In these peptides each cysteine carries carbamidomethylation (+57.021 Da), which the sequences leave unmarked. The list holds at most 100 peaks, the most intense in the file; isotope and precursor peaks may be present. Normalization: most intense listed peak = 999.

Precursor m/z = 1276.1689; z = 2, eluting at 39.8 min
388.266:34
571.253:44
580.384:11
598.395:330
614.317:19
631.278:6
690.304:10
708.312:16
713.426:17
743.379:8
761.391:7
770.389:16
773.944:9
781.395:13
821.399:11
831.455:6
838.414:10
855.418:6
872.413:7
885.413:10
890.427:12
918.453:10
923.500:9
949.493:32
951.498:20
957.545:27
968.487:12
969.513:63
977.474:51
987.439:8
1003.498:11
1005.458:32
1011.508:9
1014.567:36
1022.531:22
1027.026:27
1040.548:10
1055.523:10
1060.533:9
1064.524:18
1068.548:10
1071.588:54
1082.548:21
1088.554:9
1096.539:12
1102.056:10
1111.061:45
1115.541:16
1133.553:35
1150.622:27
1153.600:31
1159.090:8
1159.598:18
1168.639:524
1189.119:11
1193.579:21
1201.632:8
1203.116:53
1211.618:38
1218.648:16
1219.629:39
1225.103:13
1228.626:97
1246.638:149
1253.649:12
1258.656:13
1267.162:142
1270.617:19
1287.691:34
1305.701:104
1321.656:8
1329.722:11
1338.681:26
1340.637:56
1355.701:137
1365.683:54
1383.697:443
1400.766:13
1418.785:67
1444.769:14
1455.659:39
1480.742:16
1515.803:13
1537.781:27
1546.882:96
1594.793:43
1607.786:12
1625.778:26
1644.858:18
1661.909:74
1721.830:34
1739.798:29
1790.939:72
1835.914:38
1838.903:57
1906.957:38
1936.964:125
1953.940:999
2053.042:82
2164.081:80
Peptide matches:
* ITNGLDFEDKLHPGGPFDPLGLAK | very high, 99%
Formula: C117H179N29O35
Error: +4.5 ppm
Explained intensity: 81%
Stretches of unproven order: T2-L5, P16-F17, P19-L20, L22-A23
Ions assigned:
598.395: y6
713.426: y7
957.545: y9
1014.567: y10
1071.588: y11
1168.639: y12
1305.701: y13
1418.785: y14
1546.882: y15
773.944: y15++
1661.909: y16
831.455: y16++
1790.939: y17
969.513: y18++
2053.042: y19
1027.026: y19++
1219.629: y23++
614.317: b6
761.391: b7
890.427: b8
1005.458: b9
1133.553: b10
1246.638: b11
1383.697: b12
1480.742: b13
1537.781: b14
1594.793: b15
1838.903: b17
1953.940: b18
977.474: b18++
2164.081: b20
1082.548: b20++
1111.061: b21++
1203.116: b23++
1150.622: y12-H2O
1287.691: y13-H2O
1400.766: y14-H2O
743.379: b7-H2O
872.413: b8-H2O
987.439: b9-H2O
1115.541: b10-H2O
1228.626: b11-H2O
1365.683: b12-H2O
1102.056: b21-H2O++
1159.090: b22-NH3++
1218.648: a11
1355.701: a12
1267.162: p-H2O++
571.253: internal PGGPFD
1159.598: b22-NH3++ isotope

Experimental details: The sample analysed here came from Arabidopsis thaliana. Conditions of this sample: strain: Col-0; time: 2.5 weeks growth; medium: soil, 16 hour photoperiod. The proteins were cleaved with trypsin. Instrument used: Q Exactive.